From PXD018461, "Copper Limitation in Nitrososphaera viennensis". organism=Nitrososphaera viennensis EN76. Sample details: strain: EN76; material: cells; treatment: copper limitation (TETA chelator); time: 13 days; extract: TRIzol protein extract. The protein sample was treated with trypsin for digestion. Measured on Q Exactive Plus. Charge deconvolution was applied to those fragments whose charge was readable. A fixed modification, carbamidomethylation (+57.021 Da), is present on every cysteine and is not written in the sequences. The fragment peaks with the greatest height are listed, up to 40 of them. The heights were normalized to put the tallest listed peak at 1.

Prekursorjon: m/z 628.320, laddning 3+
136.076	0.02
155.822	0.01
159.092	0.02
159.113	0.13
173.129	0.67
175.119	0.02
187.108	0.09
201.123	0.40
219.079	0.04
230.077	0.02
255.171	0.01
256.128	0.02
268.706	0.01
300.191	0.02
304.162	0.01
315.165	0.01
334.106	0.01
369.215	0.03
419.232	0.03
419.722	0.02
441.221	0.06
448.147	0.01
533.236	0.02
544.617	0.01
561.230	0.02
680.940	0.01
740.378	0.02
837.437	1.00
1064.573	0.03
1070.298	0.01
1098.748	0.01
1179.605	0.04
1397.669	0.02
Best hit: SLVSVSMDNIPLWHER 99%
PTMs: none
Formula: C83H131N23O25S
Monoisotopic mass: 1881.9407 Da
Cleavages seen: 10 of 15
Protein: Adenylosuccinate lyase (purB, A0A060HRD3)
Location: 315-330
Taxon: Nitrososphaera viennensis
Residues whose order the peaks leave open: S1-L2, S4-V5, S6-M7, N9-I10, L12-W13
Peak labels: 159.092 W immonium; 159.113 int(VS-CO); 173.129 a2+; 175.119 y1+; 187.108 int(VS); 201.123 b2+; 219.079 int(SM); 230.077 int(DN); 300.191 b3+; 304.162 y2+; 334.106 int(SMD); 369.215 b4-H2O+; 441.221 y3+; 448.147 int(SMDN); 740.378 y5+; 837.437 y6+; 1064.573 y8+; 1179.605 y9+; 1397.669 y11+